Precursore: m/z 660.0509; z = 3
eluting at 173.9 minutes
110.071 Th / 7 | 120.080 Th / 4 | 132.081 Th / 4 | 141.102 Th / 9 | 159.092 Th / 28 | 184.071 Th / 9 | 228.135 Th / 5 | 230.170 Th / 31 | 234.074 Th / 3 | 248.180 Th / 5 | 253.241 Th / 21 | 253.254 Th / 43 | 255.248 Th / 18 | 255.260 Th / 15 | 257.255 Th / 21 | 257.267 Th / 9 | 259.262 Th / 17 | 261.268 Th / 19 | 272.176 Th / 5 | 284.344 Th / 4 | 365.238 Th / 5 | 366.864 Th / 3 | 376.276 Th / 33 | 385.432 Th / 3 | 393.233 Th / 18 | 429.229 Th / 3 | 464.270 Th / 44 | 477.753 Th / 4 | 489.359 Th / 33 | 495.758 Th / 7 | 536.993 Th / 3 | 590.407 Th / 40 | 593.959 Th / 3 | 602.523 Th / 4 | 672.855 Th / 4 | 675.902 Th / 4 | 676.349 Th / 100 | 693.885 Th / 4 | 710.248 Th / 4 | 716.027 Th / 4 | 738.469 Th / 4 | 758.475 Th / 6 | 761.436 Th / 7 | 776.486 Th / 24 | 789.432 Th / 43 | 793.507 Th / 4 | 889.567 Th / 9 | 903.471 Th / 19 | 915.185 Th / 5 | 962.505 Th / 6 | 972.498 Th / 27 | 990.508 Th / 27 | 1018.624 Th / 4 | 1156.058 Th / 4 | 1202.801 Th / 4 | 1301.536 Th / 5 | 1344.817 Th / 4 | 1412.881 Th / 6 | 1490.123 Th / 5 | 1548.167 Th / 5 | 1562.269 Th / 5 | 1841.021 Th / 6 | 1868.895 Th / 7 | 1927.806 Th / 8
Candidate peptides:
  [+229.1629]-YAPDLNSVIWTIK[+229.1629], confident, 99%
Modified residues: a TMT 6/10/11-plex tag on the N-terminus and a TMT 6/10/11-plex tag on K13 | Formula: C88[13C]8H150N18[15N]2O24 | Theoretical neutral mass: 1977.1341 Da | Precursor mass error: -1.6 ppm | Bonds covered: 11 of 12 | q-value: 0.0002 | From protein: AP-1 complex subunit mu (MGAL_10B089546, A0A8B6GHK9) | Stretches of unproven order: P3-D4
Peaks accounted for:
  159.092 imm(W)
  228.135 int(LN)
  230.170 cleaved tag
  365.238 a1
  376.276 y1
  393.233 b1
  464.270 b2
  489.359 y2
  590.407 y3
  676.349 b4
  758.475 y4-H2O
  761.436 a5
  776.486 y4
  789.432 b5
  889.567 y5
  903.471 b6
  972.498 b7-H2O
  990.508 b7

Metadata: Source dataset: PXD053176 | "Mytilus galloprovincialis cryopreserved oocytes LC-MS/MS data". Species of origin: Mytilus galloprovincialis. The study tests how two cryoprotectants, dimethyl sulfoxide and ethylene glycol, affect Mediterranean mussel oocytes, either alone with flash freezing or followed by monitored slow freezing, against seawater controls. Oocytes from four females were split into five treatments. The 20 samples were TMT-labelled and pooled, so each run holds a mix of conditions. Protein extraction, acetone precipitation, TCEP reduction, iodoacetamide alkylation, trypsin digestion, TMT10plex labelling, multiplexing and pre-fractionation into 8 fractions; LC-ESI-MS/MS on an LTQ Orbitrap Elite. Sample conditions: material: oocytes; multiplexed conditions: seawater control, DMSO 1.5 M, ethylene glycol 1.5 M, each cryoprotectant with flash freezing or monitored slow freezing; fraction: 7. Digestion enzyme: trypsin. Note that the instrument was LTQ Orbitrap Elite.